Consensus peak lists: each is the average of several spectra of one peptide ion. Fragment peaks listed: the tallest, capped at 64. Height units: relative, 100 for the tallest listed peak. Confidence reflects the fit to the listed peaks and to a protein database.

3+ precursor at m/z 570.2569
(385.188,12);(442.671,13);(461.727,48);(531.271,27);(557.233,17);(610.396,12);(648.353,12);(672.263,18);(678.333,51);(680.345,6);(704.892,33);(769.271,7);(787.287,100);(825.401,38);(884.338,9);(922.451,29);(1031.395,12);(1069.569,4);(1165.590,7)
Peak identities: 531.271 [y5]; 678.333 [y6]; 825.401 [y7]; 922.451 [y8]; 461.727 [y8 2+]; 385.188 [b5]; 557.233 [b7]; 672.263 [b8]; 787.287 [b9]; 884.338 [b10]; 442.671 [b10 2+]; 1031.395 [b11]; 769.271 [b9-H2O]
Candidate peptides:
- RGGGGGDDDPFFESAPK (90%)
Molecular formula: C73H105N21O27 | Explained intensity: 84% | Bond coverage: 7 of 16

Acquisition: Sampled organism(s): Zea mays. Dissociation method: CID.